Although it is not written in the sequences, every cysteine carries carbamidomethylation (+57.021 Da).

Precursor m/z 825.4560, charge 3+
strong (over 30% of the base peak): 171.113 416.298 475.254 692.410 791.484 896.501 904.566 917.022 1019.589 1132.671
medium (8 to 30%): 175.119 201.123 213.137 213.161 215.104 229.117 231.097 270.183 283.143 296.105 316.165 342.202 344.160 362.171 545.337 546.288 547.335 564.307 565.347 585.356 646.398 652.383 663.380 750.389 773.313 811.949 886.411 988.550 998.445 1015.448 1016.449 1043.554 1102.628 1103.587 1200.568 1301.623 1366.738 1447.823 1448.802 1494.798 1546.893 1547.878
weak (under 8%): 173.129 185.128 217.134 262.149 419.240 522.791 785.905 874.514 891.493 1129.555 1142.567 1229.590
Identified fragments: {"171.113": "b2", "173.129": "internal VT-CO", "201.123": "internal VT", "213.161": "internal LV", "215.104": "internal VD", "229.117": "internal LD", "231.097": "internal TE", "270.183": "b3", "342.202": "internal LLD", "416.298": "y3", "475.254": "internal DLVF", "545.337": "y4", "692.410": "y5", "785.905": "b15++", "791.484": "y6", "904.566": "y7", "1019.589": "y8", "1043.554": "y18-H2O++", "1132.671": "y9", "1142.567": "b11", "1229.590": "b12", "1447.823": "y12", "1546.893": "y13"}
Assignment: VAVTENGEKVDSLLDLVFELRK - 0.99
Modified residues: none | Chemical formula: C110H184N28O36 | From protein: Uncharacterized protein (DPMN_083583, A0A9D3YCU6) | Position in protein: 9-30 | Precursor neutral mass: 2473.346 Da | Residues whose order the peaks leave open: V1-A2, T4-K9, L20-K22

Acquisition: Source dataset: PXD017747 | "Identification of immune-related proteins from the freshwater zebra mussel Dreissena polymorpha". The material is from Dreissena polymorpha. The sample was digested using trypsin. Mass spectrometer: Q Exactive HF.